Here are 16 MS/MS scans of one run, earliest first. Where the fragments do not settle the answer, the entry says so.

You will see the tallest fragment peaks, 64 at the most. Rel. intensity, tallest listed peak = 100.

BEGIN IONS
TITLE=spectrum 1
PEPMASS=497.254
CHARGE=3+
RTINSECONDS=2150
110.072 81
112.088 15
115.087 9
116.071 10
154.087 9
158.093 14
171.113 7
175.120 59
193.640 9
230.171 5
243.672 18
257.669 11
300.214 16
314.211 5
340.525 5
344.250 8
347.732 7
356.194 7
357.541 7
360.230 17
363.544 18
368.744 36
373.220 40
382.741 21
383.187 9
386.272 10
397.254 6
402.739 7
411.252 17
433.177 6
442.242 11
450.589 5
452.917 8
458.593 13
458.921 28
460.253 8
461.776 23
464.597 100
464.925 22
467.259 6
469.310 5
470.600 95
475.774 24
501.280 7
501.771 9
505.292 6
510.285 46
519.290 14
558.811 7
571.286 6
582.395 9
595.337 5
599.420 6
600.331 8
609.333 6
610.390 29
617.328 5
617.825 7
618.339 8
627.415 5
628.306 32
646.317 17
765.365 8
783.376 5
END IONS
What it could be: {"(tmt)-RQLHGES(ph)PTR": 0.99}
Modified residues: a TMT 6/10/11-plex tag on the N-terminus and phosphorylation on S7
Elemental formula: C56[13C]4H102N20[15N]O21P
Cleavages seen: 8 of 9
From protein: Regulating synaptic membrane exocytosis protein 2 (Rims2, Q9EQZ7)
Location: 959-968
Assignments: 110.072 = H immonium; 112.088 = R-NH3 immonium; 158.093 = y1-NH3; 175.120 = y1; 193.640 = b1++; 230.171 = cleaved tag; 257.669 = b2++; 314.211 = b3++; 356.194 = y3-NH3; 373.220 = y3; 382.741 = b4++; 383.187 = y7-H3PO4++; 386.272 = b1; 402.739 = b5-NH3++; 411.252 = b5++; 442.242 = y4-H3PO4; 464.597 = parent-H3PO4+++; 467.259 = b6-NH3++; 475.774 = b6++; 510.285 = b7-H3PO4++; 558.811 = b8-H3PO4++; 571.286 = y5-H3PO4; 599.420 = a3; 609.333 = b9-H3PO4++; 610.390 = b3-NH3; 627.415 = b3; 628.306 = y6-H3PO4; 765.365 = y7-H3PO4

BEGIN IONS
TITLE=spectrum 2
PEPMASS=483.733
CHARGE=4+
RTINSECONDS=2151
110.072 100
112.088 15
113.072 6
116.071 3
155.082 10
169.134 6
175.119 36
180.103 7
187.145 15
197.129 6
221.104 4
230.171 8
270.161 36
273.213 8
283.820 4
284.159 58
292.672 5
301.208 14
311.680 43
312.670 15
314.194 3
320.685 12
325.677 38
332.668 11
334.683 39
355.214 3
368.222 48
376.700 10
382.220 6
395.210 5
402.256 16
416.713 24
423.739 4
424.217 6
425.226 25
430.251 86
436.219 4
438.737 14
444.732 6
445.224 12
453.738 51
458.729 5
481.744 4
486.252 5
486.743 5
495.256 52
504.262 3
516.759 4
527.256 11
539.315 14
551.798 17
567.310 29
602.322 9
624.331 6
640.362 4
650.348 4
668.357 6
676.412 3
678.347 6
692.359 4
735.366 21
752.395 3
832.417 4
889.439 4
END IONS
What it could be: {"(tmt)-AEHTLM(ox)GPGGS(ph)THRR": 0.65, "(tmt)-AEHTLM(ox)GPGGST(ph)HRR": 0.30}
The peaks do not settle the modification site.
From protein: ARF GTPase-activating protein GIT1 (Git1, Q68FF6)
Location: 497-511
Assignments under the best match: 110.072 = H immonium; 112.088 = R-NH3 immonium; 155.082 = GP internal; 175.119 = y1; 230.171 = cleaved tag; 273.213 = a1; 284.159 = b3++; 301.208 = b1; 314.194 = y2-NH3; 325.677 = b4-H2O++; 334.683 = b4++; 376.700 = y7-H3PO4++; 382.220 = b5-H2O++; 402.256 = a2; 425.226 = y8-H3PO4++; 430.251 = b2; 453.738 = y9-H3PO4++; 527.256 = y10-H3PO4++; 539.315 = a3; 567.310 = b3; 640.362 = a4; 650.348 = b4-H2O; 668.357 = b4; 752.395 = y7-H3PO4

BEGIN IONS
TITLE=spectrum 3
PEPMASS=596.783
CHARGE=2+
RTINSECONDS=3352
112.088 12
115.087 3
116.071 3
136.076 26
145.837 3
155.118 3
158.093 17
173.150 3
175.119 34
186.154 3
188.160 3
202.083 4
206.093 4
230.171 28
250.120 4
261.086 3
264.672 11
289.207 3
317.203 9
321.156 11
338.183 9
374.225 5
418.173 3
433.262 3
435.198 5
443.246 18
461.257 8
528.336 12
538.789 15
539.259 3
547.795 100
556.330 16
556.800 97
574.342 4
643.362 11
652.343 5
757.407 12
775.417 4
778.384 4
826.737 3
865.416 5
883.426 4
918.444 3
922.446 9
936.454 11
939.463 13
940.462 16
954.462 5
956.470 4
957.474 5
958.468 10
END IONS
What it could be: {"(tmt)-SGS(ph)ISNYR": 0.90, "(tmt)-SGSIS(ph)NYR": 0.05}
The peaks do not settle the modification site.
Modified residues: a TMT 6/10/11-plex tag on the N-terminus and phosphorylation on S3
Elemental formula: C44[13C]4H79N13[15N]O19P
Cleavages seen: 6 of 7
From protein: 5'-AMP-activated protein kinase catalytic subunit alpha-1 (Prkaa1, Q5EG47)
Location: 494-501
Assignments under the best match: 112.088 = R-NH3 immonium; 136.076 = Y immonium; 158.093 = y1-NH3; 175.119 = y1; 202.083 = SN internal; 230.171 = cleaved tag; 289.207 = a1; 317.203 = b1; 321.156 = y2-NH3; 338.183 = y2; 374.225 = b2; 435.198 = y3-NH3; 443.246 = b3-H3PO4; 539.259 = y4; 547.795 = parent-H3PO4++; 556.330 = b4-H3PO4; 643.362 = b5-H3PO4; 652.343 = y5; 757.407 = b6-H3PO4; 778.384 = y7-H3PO4

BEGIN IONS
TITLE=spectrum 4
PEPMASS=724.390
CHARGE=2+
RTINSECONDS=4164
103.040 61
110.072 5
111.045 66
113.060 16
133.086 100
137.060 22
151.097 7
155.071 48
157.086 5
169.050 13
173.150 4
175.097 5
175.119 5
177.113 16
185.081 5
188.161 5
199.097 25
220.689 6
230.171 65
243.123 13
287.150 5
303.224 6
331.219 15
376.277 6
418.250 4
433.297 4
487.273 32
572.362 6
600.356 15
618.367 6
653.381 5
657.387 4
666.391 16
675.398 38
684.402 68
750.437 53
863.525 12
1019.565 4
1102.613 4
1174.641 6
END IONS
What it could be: {"(tmt)-TSS(ph)LPGYGK(tmt)": 0.90, "(tmt)-TS(ph)SLPGYGK(tmt)": 0.10}
The peaks do not settle the modification site.
Modified residues: a TMT 6/10/11-plex tag on the N-terminus, phosphorylation on S3 and a TMT 6/10/11-plex tag on K9
Elemental formula: C56[13C]8H105N12[15N]2O21P
Cleavages seen: 7 of 8
From protein: Actin-binding LIM protein 1 (Ablim1, Q8K4G5)
Location: 736-744
Assignments under the best match: 230.171 = cleaved tag; 303.224 = a1; 331.219 = b1; 376.277 = y1; 418.250 = b2; 433.297 = y2; 487.273 = b3-H3PO4; 600.356 = b4-H3PO4; 653.381 = y4; 675.398 = parent-H3PO4++; 750.437 = y5; 863.525 = y6; 1019.565 = y8-H3PO4

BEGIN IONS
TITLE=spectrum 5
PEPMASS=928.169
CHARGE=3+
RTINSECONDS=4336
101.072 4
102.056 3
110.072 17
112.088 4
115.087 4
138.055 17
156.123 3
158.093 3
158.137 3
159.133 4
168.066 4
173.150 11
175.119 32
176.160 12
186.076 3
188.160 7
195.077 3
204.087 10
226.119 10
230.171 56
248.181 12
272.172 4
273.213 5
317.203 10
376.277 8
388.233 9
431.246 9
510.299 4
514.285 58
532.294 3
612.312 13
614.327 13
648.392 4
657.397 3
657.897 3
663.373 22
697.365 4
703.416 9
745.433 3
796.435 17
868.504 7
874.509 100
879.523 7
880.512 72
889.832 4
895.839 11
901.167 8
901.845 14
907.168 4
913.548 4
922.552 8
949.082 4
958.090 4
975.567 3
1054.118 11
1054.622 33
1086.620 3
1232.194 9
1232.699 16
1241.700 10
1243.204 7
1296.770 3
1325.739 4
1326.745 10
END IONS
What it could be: {"(tmt)-SNT(ph)PIK(tmt)VDGK(tmt)DVM(ox)PEVNR": 0.90}
Modified residues: a TMT 6/10/11-plex tag on the N-terminus, phosphorylation on T3, a TMT 6/10/11-plex tag on K6, a TMT 6/10/11-plex tag on K10 and oxidation on M13
Elemental formula: C108[13C]12H204N28[15N]3O39PS
Cleavages seen: 5 of 17
Assignments: 102.056 = E immonium; 112.088 = R-NH3 immonium; 158.093 = y1-NH3; 175.119 = y1; 230.171 = cleaved tag; 317.203 = b1; 388.233 = y3; 431.246 = b2; 514.285 = b3-H3PO4; 614.327 = y5; 648.392 = b8-H3PO4++; 697.365 = y6-CH4SO; 796.435 = y7-CH4SO; 1325.739 = y10-CH4SO

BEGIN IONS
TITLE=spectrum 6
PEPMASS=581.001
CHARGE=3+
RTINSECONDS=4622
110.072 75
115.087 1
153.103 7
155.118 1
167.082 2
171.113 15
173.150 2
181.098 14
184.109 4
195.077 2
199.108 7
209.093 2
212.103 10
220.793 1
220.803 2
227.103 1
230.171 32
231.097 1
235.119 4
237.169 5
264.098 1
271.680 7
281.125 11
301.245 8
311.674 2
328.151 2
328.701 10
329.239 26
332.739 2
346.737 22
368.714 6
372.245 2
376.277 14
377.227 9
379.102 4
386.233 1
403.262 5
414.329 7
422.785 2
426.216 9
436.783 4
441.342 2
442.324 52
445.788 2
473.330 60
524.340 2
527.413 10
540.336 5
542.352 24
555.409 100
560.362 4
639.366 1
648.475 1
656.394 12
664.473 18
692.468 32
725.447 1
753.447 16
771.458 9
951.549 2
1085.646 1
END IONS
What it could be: {"(tmt)-VILHPTPNS(ph)PK(tmt)": 0.98}
Modified residues: a TMT 6/10/11-plex tag on the N-terminus, phosphorylation on S9 and a TMT 6/10/11-plex tag on K11
Elemental formula: C71[13C]8H132N17[15N]2O22P
Cleavages seen: 7 of 10
From protein: Calcium-dependent secretion activator 1 (Cadps, Q80TJ1)
Location: 478-488
Assignments: 110.072 = H immonium; 171.113 = PT-CO internal; 181.098 = PT-H2O internal; 184.109 = PN-CO internal; 199.108 = PT internal; 212.103 = PN internal; 230.171 = cleaved tag; 235.119 = HP internal; 237.169 = y2++; 271.680 = y3-H3PO4++; 301.245 = a1; 328.701 = y4-H3PO4++; 329.239 = b1; 346.737 = b4++; 376.277 = y1; 377.227 = y5-H3PO4++; 379.102 = PNS(ph) internal; 414.329 = a2; 426.216 = y5++; 436.783 = b6-H2O++; 442.324 = b2; 445.788 = b6++; 473.330 = y2; 527.413 = a3; 542.352 = y3-H3PO4; 555.409 = b3; 656.394 = y4-H3PO4; 664.473 = a4; 692.468 = b4; 753.447 = y5-H3PO4; 951.549 = y7-H3PO4

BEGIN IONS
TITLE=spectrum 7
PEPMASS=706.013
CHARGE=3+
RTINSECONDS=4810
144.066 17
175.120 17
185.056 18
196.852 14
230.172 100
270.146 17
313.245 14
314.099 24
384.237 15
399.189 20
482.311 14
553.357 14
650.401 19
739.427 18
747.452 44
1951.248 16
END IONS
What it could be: {"(ac)-SDS(ph)LDNEEK(tmt)PPAPPLR": 0.60, "(ac)-S(ph)DSLDNEEK(tmt)PPAPPLR": 0.30}
The peaks do not settle the modification site.
From protein: Serine/threonine-protein kinase PAK 3 (Pak3, Q61036)
Location: 2-17
Assignments under the best match: 175.120 = y1; 230.172 = cleaved tag; 314.099 = b3-H3PO4; 482.311 = y4; 650.401 = y6; 747.452 = y7

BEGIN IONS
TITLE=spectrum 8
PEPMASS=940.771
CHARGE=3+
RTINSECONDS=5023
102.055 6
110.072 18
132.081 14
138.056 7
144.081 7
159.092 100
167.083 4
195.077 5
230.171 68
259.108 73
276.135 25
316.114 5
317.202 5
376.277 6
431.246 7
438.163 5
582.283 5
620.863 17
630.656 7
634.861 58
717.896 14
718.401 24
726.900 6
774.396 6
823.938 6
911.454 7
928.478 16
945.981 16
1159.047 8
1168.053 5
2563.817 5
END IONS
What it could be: {"(tmt)-SNQTNHK(tmt)PS(ph)PDQDEEEGIWA": 0.90}
Modified residues: a TMT 6/10/11-plex tag on the N-terminus, a TMT 6/10/11-plex tag on K7 and phosphorylation on S9
Elemental formula: C111[13C]8H181N30[15N]2O45P
Cleavages seen: 6 of 19
Assignments: 102.055 = E immonium; 110.072 = H immonium; 159.092 = W immonium; 230.171 = cleaved tag; 276.135 = y2; 316.114 = EEG internal; 317.202 = b1; 431.246 = b2; 634.861 = b7++; 717.896 = b9-H3PO4++; 718.401 = b9-H3PO4++ isotope; 774.396 = b5; 823.938 = b11-H3PO4++; 911.454 = b6

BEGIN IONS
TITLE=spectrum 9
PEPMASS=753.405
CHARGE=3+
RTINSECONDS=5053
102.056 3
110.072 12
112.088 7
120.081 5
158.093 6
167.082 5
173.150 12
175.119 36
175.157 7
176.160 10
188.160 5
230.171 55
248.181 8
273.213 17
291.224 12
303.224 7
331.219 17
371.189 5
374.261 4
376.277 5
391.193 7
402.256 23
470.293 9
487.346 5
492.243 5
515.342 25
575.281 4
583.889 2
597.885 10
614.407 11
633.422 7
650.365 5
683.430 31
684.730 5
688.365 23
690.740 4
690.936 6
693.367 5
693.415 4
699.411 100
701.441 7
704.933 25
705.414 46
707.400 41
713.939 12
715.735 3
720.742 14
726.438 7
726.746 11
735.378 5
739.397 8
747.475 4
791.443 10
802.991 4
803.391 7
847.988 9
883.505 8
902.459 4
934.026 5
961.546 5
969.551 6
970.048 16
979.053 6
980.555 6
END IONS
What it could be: {"(tmt)-TALVS(ph)PGK(tmt)VDLM(ox)TSER": 0.99}
Modified residues: a TMT 6/10/11-plex tag on the N-terminus, phosphorylation on S5, a TMT 6/10/11-plex tag on K8 and oxidation on M12
Elemental formula: C88[13C]8H167N22[15N]2O33PS
Cleavages seen: 8 of 15
From protein: G protein-regulated inducer of neurite outgrowth 1 (Gprin1, Q3UNH4)
Location: 515-530
Assignments: 102.056 = E immonium; 112.088 = R-NH3 immonium; 158.093 = y1-NH3; 175.119 = y1; 230.171 = cleaved tag; 303.224 = a1; 331.219 = b1; 374.261 = a2; 391.193 = y3; 402.256 = b2; 487.346 = a3; 492.243 = y4; 515.342 = b3; 575.281 = y5-CH4SO; 597.885 = b8-H3PO4++; 614.407 = b4; 683.430 = b5-H3PO4; 688.365 = y6-CH4SO; 704.933 = b10-H3PO4++; 707.400 = y11-CH4SO++; 720.742 = parent-H3PO4+++; 726.438 = PGK(tmt)VD internal; 739.397 = y11++; 803.391 = y7-CH4SO; 902.459 = y8-CH4SO

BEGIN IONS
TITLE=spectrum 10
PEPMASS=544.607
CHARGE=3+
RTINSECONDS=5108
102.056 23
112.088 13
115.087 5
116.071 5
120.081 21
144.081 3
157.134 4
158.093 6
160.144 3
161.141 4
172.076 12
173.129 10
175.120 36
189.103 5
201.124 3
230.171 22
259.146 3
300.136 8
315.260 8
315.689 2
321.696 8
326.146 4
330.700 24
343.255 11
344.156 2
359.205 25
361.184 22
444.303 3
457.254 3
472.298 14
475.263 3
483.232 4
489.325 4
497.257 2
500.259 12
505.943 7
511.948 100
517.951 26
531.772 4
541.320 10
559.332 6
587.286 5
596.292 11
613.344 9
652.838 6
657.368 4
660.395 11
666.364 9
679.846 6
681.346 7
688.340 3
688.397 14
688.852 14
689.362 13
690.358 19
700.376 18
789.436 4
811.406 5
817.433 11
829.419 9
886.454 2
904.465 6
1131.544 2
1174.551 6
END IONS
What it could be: {"(tmt)-LES(ph)FESLRGER": 0.99}
Modified residues: a TMT 6/10/11-plex tag on the N-terminus and phosphorylation on S3
Elemental formula: C64[13C]4H112N18[15N]O25P
Cleavages seen: 8 of 10
From protein: Rho guanine nucleotide exchange factor 2 (Arhgef2, Q60875)
Location: 644-654
Assignments: 102.056 = E immonium; 112.088 = R-NH3 immonium; 120.081 = F immonium; 158.093 = y1-NH3; 173.129 = SL-CO internal; 175.120 = y1; 201.124 = SL internal; 230.171 = cleaved tag; 259.146 = y4++; 315.260 = a1; 315.689 = y5++; 343.255 = b1; 344.156 = y3-NH3; 359.205 = y6++; 361.184 = y3; 444.303 = a2; 472.298 = b2; 497.257 = y8++; 500.259 = y4-NH3; 511.948 = parent-H3PO4+++; 531.772 = y9-H3PO4++; 541.320 = b3-H3PO4; 596.292 = y10-H3PO4++; 613.344 = y5-NH3; 700.376 = y6-NH3; 817.433 = b5-H3PO4; 829.419 = y7-NH3; 904.465 = b6-H3PO4

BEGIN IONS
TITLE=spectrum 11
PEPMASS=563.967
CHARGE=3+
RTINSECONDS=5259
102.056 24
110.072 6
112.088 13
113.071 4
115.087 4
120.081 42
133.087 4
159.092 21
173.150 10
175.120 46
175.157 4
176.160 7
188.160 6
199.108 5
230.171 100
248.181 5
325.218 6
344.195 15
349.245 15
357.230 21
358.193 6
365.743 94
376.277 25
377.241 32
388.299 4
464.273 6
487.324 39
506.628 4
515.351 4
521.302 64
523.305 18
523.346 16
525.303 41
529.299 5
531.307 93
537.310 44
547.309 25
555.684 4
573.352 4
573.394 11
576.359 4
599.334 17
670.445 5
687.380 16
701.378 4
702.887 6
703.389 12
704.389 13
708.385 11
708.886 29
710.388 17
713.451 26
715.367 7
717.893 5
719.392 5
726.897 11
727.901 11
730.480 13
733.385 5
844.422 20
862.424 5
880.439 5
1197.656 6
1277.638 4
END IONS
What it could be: {"(tmt)-FST(ph)WEPTK(tmt)R": 0.98}
Modified residues: a TMT 6/10/11-plex tag on the N-terminus, phosphorylation on T3 and a TMT 6/10/11-plex tag on K8
Elemental formula: C69[13C]8H119N16[15N]2O22P
Cleavages seen: 5 of 8
From protein: Ubiquitin carboxyl-terminal hydrolase 22 (Usp22, Q5DU02)
Location: 145-153
Assignments: 102.056 = E immonium; 112.088 = R-NH3 immonium; 120.081 = F immonium; 159.092 = W immonium; 175.120 = y1; 199.108 = PT internal; 230.171 = cleaved tag; 349.245 = a1; 357.230 = y4-NH3++; 365.743 = y4++; 377.241 = b1; 464.273 = b2; 515.351 = y2-NH3; 523.305 = y6++; 531.307 = parent-H3PO4+++; 547.309 = b3-H3PO4; 713.451 = y4-NH3; 730.480 = y4; 733.385 = b4-H3PO4

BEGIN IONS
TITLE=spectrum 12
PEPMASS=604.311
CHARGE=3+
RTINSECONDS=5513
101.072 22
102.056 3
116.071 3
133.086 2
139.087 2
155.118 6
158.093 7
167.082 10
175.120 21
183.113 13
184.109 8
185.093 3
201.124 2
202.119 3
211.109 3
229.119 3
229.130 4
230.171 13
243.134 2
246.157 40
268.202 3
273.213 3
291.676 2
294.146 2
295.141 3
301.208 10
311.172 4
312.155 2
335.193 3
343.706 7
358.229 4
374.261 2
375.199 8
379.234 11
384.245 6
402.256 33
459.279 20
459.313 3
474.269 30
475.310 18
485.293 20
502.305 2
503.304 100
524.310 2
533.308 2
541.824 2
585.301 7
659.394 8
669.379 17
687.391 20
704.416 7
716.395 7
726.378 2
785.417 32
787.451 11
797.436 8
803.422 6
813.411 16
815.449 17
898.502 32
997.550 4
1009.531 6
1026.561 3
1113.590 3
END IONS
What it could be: {"(tmt)-ATTPSQLS(ph)IEVEAR": 0.99}
Modified residues: a TMT 6/10/11-plex tag on the N-terminus and phosphorylation on S8
Elemental formula: C71[13C]4H129N19[15N]O29P
Cleavages seen: 10 of 13
From protein: NHS-like protein 2 (Nhsl2, B1AXH1)
Location: 683-696
Assignments: 101.072 = Q immonium; 102.056 = E immonium; 158.093 = y1-NH3; 167.082 = PS-H2O internal; 175.120 = y1; 185.093 = PS internal; 201.124 = EV-CO internal; 211.109 = EV-H2O internal; 229.119 = EV internal; 229.130 = y2-NH3; 230.171 = cleaved tag; 243.134 = IE internal; 246.157 = y2; 273.213 = a1; 301.208 = b1; 374.261 = a2; 375.199 = y3; 384.245 = b2-H2O; 402.256 = b2; 474.269 = y4; 475.310 = a3; 485.293 = b3-H2O; 503.304 = b3; 585.301 = y5-H2O; 659.394 = a5; 669.379 = b5-H2O; 687.391 = b5; 716.395 = y6; 785.417 = y7-H3PO4; 787.451 = a6; 797.436 = b6-H2O; 815.449 = b6; 898.502 = y8-H3PO4; 997.550 = b8-H3PO4; 1026.561 = y9-H3PO4; 1113.590 = y10-H3PO4

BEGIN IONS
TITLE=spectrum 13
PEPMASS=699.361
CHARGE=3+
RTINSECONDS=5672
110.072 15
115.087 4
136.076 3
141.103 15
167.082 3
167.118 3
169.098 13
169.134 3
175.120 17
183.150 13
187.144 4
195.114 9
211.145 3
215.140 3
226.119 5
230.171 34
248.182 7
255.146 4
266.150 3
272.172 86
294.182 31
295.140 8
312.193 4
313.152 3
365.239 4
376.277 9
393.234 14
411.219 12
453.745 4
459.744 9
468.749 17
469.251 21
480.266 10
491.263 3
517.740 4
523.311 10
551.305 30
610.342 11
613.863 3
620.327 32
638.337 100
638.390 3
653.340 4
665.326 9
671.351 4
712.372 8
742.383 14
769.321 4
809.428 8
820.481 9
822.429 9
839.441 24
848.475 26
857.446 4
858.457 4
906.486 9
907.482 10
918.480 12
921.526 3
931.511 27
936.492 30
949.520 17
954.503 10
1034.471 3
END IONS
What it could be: {"(tmt)-YSASPLTLPPAGSVSS(ph)PR": 0.85, "(tmt)-YSASPLTLPPAGSVS(ph)SPR": 0.05, "(tmt)-YSASPLTLPPAGS(ph)VSSPR": 0.05}
The peaks do not settle the modification site.
Modified residues: a TMT 6/10/11-plex tag on the N-terminus and phosphorylation on S16
Elemental formula: C87[13C]4H148N22[15N]O31P
Cleavages seen: 10 of 17
From protein: Ankyrin repeat domain 34A (Ankrd34a, B2RW11)
Location: 363-380
Assignments under the best match: 136.076 = Y immonium; 141.103 = PA-CO internal; 167.118 = PP-CO internal; 169.098 = PA internal; 175.120 = y1; 183.150 = PL-CO internal; 187.144 = LT-CO internal; 195.114 = PP internal; 211.145 = PL internal; 215.140 = LT internal; 226.119 = PAG internal; 230.171 = cleaved tag; 255.146 = y2-NH3; 266.150 = PPA internal; 272.172 = y2; 294.182 = PLT-H2O internal; 312.193 = PLT internal; 313.152 = PAGS internal; 365.239 = a1; 393.234 = b1; 468.749 = y10-H3PO4++; 480.266 = b2; 517.740 = y10++; 523.311 = a3; 551.305 = b3; 610.342 = a4; 620.327 = b4-H2O; 638.337 = b4; 671.351 = y7-H3PO4; 742.383 = y8-H3PO4; 769.321 = y7; 820.481 = a6; 839.441 = y9-H3PO4; 848.475 = b6; 921.526 = a7; 931.511 = b7-H2O; 936.492 = y10-H3PO4; 949.520 = b7; 1034.471 = y10

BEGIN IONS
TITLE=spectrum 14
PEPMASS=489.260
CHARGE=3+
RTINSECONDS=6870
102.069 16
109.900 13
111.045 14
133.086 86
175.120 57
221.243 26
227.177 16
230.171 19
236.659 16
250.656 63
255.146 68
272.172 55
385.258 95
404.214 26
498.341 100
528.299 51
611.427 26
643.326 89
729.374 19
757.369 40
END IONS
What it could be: {"(tmt)-SAS(ph)ADNLILPR": 0.65, "(tmt)-S(ph)ASADNLILPR": 0.35}
The peaks do not settle the modification site.
From protein: Cyclin-Y (Ccny, Q8BGU5)
Location: 324-334
Assignments under the best match: 175.120 = y1; 227.177 = LI internal; 230.171 = cleaved tag; 255.146 = y2-NH3; 272.172 = y2; 385.258 = y3; 498.341 = y4; 528.299 = b4-H3PO4; 611.427 = y5; 643.326 = b5-H3PO4; 757.369 = b6-H3PO4

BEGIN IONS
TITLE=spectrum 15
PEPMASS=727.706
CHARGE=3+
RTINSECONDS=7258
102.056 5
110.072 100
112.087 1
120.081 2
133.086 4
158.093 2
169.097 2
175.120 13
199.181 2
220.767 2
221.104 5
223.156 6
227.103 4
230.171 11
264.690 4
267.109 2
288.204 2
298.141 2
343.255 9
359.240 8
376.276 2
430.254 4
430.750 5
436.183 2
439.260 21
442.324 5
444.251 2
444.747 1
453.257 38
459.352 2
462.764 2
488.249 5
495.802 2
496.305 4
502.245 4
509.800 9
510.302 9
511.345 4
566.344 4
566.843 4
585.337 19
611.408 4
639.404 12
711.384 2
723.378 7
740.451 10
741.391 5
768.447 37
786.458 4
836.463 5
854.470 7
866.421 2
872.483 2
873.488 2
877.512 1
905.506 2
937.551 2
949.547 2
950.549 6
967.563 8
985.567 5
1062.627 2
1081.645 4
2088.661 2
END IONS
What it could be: {"(tmt)-LVS(ph)QEHLLLSS(ph)PEALR": 0.85, "(tmt)-LVS(ph)QEHLLLS(ph)SPEALR": 0.15}
The peaks do not settle the modification site.
Modified residues: a TMT 6/10/11-plex tag on the N-terminus, phosphorylation on S3 and phosphorylation on S11
Elemental formula: C87[13C]4H156N23[15N]O33P2
Cleavages seen: 8 of 15
From protein: Protein shisa-7 (Shisa7, Q8C3Q5)
Location: 428-443
Assignments under the best match: 102.056 = E immonium; 110.072 = H immonium; 112.087 = R-NH3 immonium; 158.093 = y1-NH3; 175.120 = y1; 227.103 = PE internal; 230.171 = cleaved tag; 267.109 = EH internal; 288.204 = y2; 298.141 = PEA internal; 343.255 = b1; 359.240 = y3; 442.324 = b2; 453.257 = b6-H3PO4++; 502.245 = b6++; 509.800 = b7-H3PO4++; 510.302 = b7-H3PO4++ isotope; 511.345 = b3-H3PO4; 566.344 = b8-H3PO4++; 566.843 = b8-H3PO4++ isotope; 585.337 = y5; 639.404 = b4-H3PO4; 741.391 = y7-H3PO4; 768.447 = b5-H3PO4; 854.470 = y8-H3PO4; 866.421 = b5; 905.506 = b6-H3PO4; 967.563 = y9-H3PO4

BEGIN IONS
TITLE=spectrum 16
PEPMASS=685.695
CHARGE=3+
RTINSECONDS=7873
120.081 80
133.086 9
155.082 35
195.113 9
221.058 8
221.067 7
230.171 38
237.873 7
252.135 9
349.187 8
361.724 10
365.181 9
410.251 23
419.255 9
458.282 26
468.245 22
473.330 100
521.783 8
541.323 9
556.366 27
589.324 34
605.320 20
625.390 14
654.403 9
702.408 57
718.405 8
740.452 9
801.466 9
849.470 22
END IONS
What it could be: {"(tmt)-IDM(ox)IFTPGPPST(ph)PK(tmt)": 0.95}
Modified residues: a TMT 6/10/11-plex tag on the N-terminus, oxidation on M3, phosphorylation on T12 and a TMT 6/10/11-plex tag on K14
Elemental formula: C85[13C]8H150N17[15N]2O28PS
Cleavages seen: 5 of 13
From protein: Potassium voltage-gated channel subfamily KQT member 3 (Kcnq3, Q8K3F6)
Location: 569-582
Assignments: 120.081 = F immonium; 155.082 = PG internal; 195.113 = PP internal; 230.171 = cleaved tag; 252.135 = PGP internal; 349.187 = PGPP internal; 419.255 = y6-H3PO4++; 458.282 = b2; 468.245 = y6++; 473.330 = y2; 541.323 = b3-CH4SO; 556.366 = y3-H3PO4; 605.320 = b3; 654.403 = b4-CH4SO; 718.405 = b4; 740.452 = y5-H3PO4

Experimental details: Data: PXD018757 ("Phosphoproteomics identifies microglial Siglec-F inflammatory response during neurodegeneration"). Material from Mus musculus was analysed. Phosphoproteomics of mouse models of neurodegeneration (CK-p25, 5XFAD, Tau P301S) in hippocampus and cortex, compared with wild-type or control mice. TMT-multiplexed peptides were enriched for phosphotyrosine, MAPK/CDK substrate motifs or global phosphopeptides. Sample details: method: TMT labelled, phosphopeptide enrichment, LC-MS/MS. The protein sample was treated with trypsin for digestion. These are HCD spectra.